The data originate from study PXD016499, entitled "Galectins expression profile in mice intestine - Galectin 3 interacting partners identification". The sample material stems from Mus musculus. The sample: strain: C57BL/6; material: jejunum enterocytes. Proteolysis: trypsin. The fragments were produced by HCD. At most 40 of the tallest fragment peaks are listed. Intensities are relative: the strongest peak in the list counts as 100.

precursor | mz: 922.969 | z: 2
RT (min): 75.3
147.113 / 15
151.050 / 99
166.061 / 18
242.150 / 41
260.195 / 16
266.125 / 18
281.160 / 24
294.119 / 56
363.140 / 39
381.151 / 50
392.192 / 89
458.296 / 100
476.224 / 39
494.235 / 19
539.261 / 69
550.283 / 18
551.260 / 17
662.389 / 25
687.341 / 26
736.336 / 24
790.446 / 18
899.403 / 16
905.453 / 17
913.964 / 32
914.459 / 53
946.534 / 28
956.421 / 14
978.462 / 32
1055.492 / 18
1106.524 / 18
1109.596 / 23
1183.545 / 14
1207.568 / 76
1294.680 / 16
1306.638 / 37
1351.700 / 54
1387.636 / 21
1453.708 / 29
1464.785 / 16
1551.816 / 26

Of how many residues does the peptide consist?
The peptide has 17 residues.

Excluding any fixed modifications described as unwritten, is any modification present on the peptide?
Yes; formylation on the N-terminus.

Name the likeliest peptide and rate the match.
(+27.99)-HQSLGGQYGVQGFPTIK
Match probability: 85%
Next best: nothing close

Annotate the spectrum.
458.30 (y4), 294.12 (b2), 1351.70 (y13), 914.46 (precursor-NH3 2+), 381.15 (b3), 476.22 (b4-H2O), 363.14 (b3-H2O), 913.96 (precursor-H2O 2+), 946.53 (y9), 1551.82 (y15), 662.39 (y6), 736.34 (b7), 1109.60 (y10), 1387.64 (b13), 494.24 (b4), 166.06 (b1), 1055.49 (b10), 790.45 (y7), 266.13 (a2), 551.26 (b5), 1294.68 (y12), 899.40 (b8), 260.20 (y2), 1464.79 (y14), 147.11 (y1), 1183.55 (b11), 956.42 (b9)